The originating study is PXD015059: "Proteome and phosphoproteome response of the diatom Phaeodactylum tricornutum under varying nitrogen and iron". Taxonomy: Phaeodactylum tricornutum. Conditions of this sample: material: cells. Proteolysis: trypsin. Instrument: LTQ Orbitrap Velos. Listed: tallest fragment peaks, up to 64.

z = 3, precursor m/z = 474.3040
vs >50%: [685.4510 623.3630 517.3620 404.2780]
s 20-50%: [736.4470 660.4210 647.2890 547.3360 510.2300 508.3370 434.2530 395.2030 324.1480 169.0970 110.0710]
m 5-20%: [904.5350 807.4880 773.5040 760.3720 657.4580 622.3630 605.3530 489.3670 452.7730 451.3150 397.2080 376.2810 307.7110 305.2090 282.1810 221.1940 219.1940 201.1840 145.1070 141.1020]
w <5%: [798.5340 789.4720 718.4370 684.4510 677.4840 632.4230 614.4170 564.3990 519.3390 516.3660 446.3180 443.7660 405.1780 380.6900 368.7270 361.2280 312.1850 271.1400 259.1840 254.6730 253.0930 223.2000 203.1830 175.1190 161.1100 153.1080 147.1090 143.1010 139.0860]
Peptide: (+304.21)-VIPALN(+0.98)GK(+304.21) (almost certain, 99%)
Observed mass: 1419.890 Da | Order not shown by the fragments: none
Peak identities:
  517.3620 b2
  623.3630 y3
  404.2780 b1
  685.4510 b4
  508.3370 y2
  169.0970 internal PA
  736.4470 y4
  451.3150 y1
  141.1020 internal PA-CO
  305.2090 intact tag
  452.7730 y6++
  657.4580 a4
  807.4880 y5
  282.1810 internal IPA
  376.2810 a1
  605.3530 y3-H2O
  397.2080 internal PALN(+0.98)
  904.5350 y6
  489.3670 a2
  312.1850 y3++
  368.7270 y4++
  798.5340 b5
  614.4170 b3
  718.4370 y4-H2O
  254.6730 y2++